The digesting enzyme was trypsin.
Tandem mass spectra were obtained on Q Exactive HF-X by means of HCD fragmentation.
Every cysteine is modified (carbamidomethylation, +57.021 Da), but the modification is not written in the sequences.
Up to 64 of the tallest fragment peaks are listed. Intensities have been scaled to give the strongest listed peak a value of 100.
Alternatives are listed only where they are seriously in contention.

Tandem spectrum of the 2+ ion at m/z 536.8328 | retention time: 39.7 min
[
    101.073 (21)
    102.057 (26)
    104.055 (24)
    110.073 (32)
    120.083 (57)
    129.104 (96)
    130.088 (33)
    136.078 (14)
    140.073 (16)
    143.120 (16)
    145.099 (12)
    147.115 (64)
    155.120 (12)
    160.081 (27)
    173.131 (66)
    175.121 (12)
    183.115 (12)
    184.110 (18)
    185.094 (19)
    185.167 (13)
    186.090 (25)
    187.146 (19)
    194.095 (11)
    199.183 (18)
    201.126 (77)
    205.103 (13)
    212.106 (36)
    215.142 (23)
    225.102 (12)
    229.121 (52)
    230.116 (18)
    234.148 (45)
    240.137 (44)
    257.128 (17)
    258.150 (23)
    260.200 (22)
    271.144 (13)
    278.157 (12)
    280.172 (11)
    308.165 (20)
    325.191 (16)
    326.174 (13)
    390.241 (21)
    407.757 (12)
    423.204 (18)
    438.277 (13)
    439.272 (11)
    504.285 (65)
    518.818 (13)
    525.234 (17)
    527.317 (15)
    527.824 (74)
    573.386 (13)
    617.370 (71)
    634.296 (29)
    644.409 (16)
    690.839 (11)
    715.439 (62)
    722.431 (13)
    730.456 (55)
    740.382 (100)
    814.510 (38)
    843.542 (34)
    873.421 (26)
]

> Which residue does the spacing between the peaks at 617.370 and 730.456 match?
Difference 113.086, in line with leucine or isoleucine (L/I) (residue mass 113.084).

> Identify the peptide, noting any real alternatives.
QTILINGVSK 0.90

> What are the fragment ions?
147.115 is y1+ | 234.148 is y2+ | 390.241 is y4+ | 504.285 is y5+ | 617.370 is y6+ | 730.456 is y7+ | 843.542 is y8+ | 230.116 is b2+ | 129.104 is y1-H2O+ | 130.088 is y1-NH3+ | 212.106 is b2-H2O+ | 325.191 is b3-H2O+ | 326.174 is b3-NH3+ | 438.277 is b4-H2O+ | 722.431 is b7-H2O+ | 101.073 is a1+ | 527.824 is parent-H2O++ | 271.144 is internal-NGV